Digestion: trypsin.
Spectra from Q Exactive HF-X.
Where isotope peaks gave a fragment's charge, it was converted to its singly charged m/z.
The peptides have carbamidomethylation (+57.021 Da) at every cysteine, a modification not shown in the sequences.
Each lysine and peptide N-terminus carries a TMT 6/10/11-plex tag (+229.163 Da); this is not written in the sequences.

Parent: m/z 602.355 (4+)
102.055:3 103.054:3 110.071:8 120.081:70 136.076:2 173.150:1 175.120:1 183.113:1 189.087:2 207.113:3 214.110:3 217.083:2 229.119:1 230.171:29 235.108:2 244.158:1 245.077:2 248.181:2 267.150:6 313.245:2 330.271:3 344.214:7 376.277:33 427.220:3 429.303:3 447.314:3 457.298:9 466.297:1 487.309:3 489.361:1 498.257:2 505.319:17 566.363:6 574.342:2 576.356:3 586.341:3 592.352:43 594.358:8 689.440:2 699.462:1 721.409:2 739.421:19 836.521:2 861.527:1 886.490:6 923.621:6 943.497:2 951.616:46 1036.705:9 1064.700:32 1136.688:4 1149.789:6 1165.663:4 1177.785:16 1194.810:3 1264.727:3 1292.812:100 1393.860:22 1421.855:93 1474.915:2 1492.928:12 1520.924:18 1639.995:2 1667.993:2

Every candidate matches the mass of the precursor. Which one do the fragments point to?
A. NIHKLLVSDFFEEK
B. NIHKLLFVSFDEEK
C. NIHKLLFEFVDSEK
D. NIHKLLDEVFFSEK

The answer is D. Matches (b and y ions) = 8 for A, 8 for B, 9 for C and 15 for D.

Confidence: 99%
Fragment annotation:
m/z 1292.81: b7
m/z 1421.86: b8
m/z 120.08: F immonium
m/z 951.62: b4
m/z 592.35: y3
m/z 376.28: y1
m/z 1064.70: b5
m/z 230.17: cleaved tag
m/z 1393.86: a8
m/z 739.42: y4
m/z 1520.92: b9
m/z 505.32: y2
m/z 1177.79: b6
m/z 1492.93: a9
m/z 1036.71: a5
m/z 457.30: b2
m/z 110.07: H immonium
m/z 594.36: b3
m/z 344.21: b1
m/z 886.49: y5
m/z 566.36: a3
m/z 923.62: a4
m/z 1149.79: a6
m/z 102.06: E immonium
m/z 207.11: FS-CO internal
m/z 429.30: a2
m/z 487.31: y2-H2O
m/z 574.34: y3-H2O
m/z 721.41: y4-H2O
m/z 1667.99: b10
m/z 189.09: SE-CO internal
m/z 235.11: FS internal
m/z 217.08: SE internal
m/z 245.08: DE internal
m/z 1640.00: a10
m/z 699.46: KLLD internal
m/z 244.16: y2-H2O++
m/z 229.12: LD internal